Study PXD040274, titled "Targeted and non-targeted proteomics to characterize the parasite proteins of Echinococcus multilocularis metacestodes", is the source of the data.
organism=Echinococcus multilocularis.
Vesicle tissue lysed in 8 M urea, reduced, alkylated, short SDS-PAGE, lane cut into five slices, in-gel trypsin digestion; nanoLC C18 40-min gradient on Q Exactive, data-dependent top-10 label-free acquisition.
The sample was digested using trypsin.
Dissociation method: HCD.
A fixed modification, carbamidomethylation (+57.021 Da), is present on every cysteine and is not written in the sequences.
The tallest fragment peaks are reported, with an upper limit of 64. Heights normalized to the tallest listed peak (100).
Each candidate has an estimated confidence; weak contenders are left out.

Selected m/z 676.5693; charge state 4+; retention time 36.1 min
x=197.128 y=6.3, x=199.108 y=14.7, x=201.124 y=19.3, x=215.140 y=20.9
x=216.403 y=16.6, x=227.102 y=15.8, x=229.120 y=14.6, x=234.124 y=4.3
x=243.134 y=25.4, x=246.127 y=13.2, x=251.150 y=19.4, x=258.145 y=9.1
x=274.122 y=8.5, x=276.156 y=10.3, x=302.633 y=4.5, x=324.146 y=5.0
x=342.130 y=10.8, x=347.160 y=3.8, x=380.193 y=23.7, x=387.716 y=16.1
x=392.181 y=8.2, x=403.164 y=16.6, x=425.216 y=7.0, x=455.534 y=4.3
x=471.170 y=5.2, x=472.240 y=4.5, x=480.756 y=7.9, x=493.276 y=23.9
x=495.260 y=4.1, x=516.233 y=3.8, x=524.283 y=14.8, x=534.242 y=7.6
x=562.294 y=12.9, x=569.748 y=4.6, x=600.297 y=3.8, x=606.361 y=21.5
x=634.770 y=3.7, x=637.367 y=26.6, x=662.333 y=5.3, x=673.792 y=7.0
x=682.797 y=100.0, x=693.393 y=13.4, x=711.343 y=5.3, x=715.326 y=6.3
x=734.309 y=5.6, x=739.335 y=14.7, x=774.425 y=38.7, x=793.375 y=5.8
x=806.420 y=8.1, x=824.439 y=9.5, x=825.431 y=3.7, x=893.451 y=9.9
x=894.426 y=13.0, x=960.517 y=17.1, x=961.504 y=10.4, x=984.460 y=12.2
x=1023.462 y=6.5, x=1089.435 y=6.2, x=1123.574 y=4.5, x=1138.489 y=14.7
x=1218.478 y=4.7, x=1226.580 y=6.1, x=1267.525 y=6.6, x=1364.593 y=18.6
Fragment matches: {"276.156": "y2 +EK", "534.242": "y4 +EE", "662.333": "y5 +K", "793.375": "y6 +M", "894.426": "y7 +T", "1023.462": "y8 +E", "1138.489": "y9 +D", "569.748": "y9++", "1267.525": "y10 +E", "1364.593": "y11 +P", "682.797": "y11++", "455.534": "y11+++", "739.335": "y12++ +I", "251.150": "b2 +IH", "380.193": "b3 +E", "493.276": "b4 +L", "606.361": "b5 +I", "693.393": "b6 +S", "824.439": "b7 +M", "984.460": "b8 +C", "1226.580": "b10 +LE", "258.145": "y2-H2O", "516.233": "y4-H2O", "673.792": "y11-H2O++", "806.420": "b7-H2O", "199.108": "internal PE-CO", "201.124": "internal IS", "215.140": "internal EL-CO", "227.102": "internal PE", "243.134": "internal EL", "246.127": "internal CL-CO", "274.122": "internal CL", "342.130": "internal PED", "403.164": "internal CLE", "471.170": "internal PEDE"}
Candidate: IHELISMCLEIPEDETMKEEEK, secure
Modifications: only the fixed ones
Monoisotopic mass: 2702.2489 Da
Mass error: -0.3 ppm
Matched intensity: 65%
Backbone bonds with an ion: 17 of 21
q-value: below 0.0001
Protein: Heat shock protein 90 (EmuJ_000008700, A0A087VWA8)
Species: Echinococcus multilocularis
Precursor neutral mass: 2702.248 Da
Order taken from the database: I1-H2, L9-E10, E21-K22
Probable second peptide in the scan: DLYWHLVYSR/2 at m/z 676.34, with b2 229.120, b3 392.181, y3 425.216, y4 524.283, y5 637.367, y6 774.425, y8 1123.574